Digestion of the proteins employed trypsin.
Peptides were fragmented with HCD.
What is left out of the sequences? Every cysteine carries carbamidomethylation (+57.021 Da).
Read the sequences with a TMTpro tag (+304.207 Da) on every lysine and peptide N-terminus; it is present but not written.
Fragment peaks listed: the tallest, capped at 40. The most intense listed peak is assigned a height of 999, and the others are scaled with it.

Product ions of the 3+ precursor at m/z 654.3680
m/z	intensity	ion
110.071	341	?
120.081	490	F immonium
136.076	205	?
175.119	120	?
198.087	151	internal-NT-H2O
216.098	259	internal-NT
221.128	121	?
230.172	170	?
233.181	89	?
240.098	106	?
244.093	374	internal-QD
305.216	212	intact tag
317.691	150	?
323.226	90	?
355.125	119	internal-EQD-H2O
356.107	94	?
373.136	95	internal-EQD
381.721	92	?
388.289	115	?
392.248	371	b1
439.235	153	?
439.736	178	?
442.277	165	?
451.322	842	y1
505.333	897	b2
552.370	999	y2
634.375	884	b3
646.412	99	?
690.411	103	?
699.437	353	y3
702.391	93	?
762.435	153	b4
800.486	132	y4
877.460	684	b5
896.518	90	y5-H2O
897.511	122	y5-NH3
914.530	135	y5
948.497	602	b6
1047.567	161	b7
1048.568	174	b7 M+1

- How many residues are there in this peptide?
  Number of residues: 12.

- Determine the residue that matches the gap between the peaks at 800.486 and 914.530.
  gap=114.044; residue=asparagine (N); residue mass=114.043

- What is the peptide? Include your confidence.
  SIEQDAVNTFTK
Confidence in the match: very strong

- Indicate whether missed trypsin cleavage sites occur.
  Zero missed sites.